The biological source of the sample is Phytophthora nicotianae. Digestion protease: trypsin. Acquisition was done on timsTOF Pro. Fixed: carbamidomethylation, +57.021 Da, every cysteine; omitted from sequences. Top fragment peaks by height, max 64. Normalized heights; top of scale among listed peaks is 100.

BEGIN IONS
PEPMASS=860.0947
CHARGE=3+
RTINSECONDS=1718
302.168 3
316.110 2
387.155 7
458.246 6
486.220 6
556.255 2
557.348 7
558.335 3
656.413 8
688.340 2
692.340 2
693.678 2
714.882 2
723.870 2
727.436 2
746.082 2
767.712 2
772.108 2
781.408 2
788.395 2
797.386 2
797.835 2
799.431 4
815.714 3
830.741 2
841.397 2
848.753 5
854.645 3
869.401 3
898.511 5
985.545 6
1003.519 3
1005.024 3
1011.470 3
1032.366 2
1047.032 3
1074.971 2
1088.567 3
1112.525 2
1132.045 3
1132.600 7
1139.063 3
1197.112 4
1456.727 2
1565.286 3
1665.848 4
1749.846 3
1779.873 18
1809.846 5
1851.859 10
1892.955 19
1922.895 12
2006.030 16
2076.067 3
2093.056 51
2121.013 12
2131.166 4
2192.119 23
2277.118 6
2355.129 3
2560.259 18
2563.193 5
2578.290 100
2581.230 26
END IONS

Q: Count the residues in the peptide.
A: 26 residues long.

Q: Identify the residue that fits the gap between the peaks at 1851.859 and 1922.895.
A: That is a gap of 71.036, so it matches alanine (A) (residue mass 71.037).

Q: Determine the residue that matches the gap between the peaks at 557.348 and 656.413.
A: A residue mass of 99.068, that of valine (V), matches the observed gap of 99.065.

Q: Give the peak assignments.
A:
302.168: y_3
557.348: y_5
656.413: y_6
727.436: y_7
898.511: y_9
985.545: y_10
1456.727: y_15
1779.873: y_18
1892.955: y_19
2006.030: y_20
1003.519: y_20(2+)
2093.056: y_21
1047.032: y_21(2+)
2192.119: y_22
316.110: b_3
387.155: b_4
486.220: b_5
799.431: b_8
797.386: b_16(2+)
869.401: b_18(2+)
1851.859: b_19
1922.895: b_20
1011.470: b_21(2+)
2121.013: b_22
2277.118: b_23
1139.063: b_23(2+)
788.395: y_16-H2O(2+)
2076.067: y_21-NH3
781.408: b_8-H2O
2578.290: p

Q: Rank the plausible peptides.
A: ADEAVSLLDAHGPTSESGNAVVRPVS
Confidence: very strong

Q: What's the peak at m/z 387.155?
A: The ion observed at m/z 387.155 is b_4. It represents the first 4 residues (ADEA), charge 1+.